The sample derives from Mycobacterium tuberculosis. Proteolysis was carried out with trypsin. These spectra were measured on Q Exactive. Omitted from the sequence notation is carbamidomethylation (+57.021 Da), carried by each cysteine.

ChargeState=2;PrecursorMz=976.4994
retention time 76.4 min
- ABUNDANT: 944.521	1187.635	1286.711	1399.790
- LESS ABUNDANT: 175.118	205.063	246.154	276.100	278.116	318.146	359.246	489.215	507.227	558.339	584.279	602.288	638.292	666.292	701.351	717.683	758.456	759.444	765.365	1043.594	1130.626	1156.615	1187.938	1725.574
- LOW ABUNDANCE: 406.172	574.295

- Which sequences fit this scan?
  GGYAGM(ox)LVGSVGETVAQLAR
How sure: 99%

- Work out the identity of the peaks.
  175.118 is y1, 246.154 is y2, 276.100 is int(AGM(ox)), 278.116 is b3, 359.246 is y3, 406.172 is b5, 489.215 is b6-CH4SO, 558.339 is y5, 666.292 is b7, 758.456 is y7, 765.365 is b8, 944.521 is y9, 1043.594 is y10, 1130.626 is y11, 1187.635 is y12, 1286.711 is y13, 1399.790 is y14

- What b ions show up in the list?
  b3, b5, b7 and b8.